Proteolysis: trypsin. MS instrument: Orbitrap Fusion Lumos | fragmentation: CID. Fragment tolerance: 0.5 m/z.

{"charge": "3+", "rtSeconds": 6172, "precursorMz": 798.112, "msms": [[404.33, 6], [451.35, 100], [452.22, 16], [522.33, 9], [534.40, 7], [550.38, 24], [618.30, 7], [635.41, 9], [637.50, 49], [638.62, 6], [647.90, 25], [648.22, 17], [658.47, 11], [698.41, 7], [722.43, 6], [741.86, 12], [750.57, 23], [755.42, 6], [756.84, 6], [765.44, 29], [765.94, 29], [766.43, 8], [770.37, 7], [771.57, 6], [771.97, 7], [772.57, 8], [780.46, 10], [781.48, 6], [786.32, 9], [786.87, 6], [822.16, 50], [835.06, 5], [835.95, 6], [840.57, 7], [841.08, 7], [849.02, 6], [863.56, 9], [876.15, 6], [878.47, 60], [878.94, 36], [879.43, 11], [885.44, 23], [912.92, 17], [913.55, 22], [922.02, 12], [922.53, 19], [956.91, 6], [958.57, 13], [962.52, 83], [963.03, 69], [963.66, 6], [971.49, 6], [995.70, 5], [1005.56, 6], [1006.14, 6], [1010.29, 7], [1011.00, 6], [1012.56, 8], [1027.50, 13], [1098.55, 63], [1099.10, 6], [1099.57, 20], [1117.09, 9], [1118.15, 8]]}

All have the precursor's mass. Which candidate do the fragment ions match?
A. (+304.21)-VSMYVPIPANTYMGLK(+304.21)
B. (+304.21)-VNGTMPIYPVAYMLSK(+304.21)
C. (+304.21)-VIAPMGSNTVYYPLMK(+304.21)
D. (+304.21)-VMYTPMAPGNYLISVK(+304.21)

D ((+304.21)-VMYTPMAPGNYLISVK(+304.21)).

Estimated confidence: 99%
Interpreted peaks: 404.33 b1; 451.35 y1; 452.22 y1 M+1; 550.38 y2; 637.50 y3; 638.62 y3 M+1; 647.90 y9++; 698.41 b3; 750.57 y4; 765.44 b11++; 822.16 b12++; 863.56 y5; 878.94 b13++; 922.02 b14++; 962.52 b15-H2O++; 971.49 b15++; 1027.50 b6; 1098.55 b7